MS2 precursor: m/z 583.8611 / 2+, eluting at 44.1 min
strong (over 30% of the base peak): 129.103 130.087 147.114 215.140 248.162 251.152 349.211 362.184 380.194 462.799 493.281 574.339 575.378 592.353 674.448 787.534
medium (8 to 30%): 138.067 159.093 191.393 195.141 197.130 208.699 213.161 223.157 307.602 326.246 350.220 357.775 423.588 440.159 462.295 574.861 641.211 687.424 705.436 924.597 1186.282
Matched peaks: 147.114 y1 | 248.162 y2 | 349.211 y3 | 462.295 y4 | 575.378 y5 | 674.448 y6 | 787.534 y7 | 924.597 y8 | 462.799 y8++ | 380.194 b3 | 493.281 b4 | 592.353 b5 | 705.436 b6 | 129.103 y1-H2O | 130.087 y1-NH3 | 362.184 b3-H2O | 574.339 b5-H2O | 687.424 b6-H2O | 215.140 a2 | 574.861 precursor-H2O++ | 213.161 int. LV | 223.157 int. IH-CO | 251.152 int. IH | 326.246 int. LVI | 350.220 int. HLV
Assignment: EIHLVIITTK
Posterior probability: 0.99
Mods: none | Matched intensity: 87% | Backbone bonds with an ion: 8 of 9 | Source protein: Protein 4.1 homolog isoform X1 (LOC113494423, A0A7E5VJS5) | Measured neutral mass: 1165.708 Da

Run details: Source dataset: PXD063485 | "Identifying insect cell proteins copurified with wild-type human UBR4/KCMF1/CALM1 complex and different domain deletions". Species of origin: Trichoplusia ni. Sample conditions: strain: High Five cells; material: purified recombinant human UBR4/KCMF1/CALM1 complex with copurified insect proteins; extract: HisTrap affinity and size-exclusion purification. Digestion of the proteins employed trypsin. The fragmentation method was HCD, and the measurements were made on Orbitrap Exploris 480.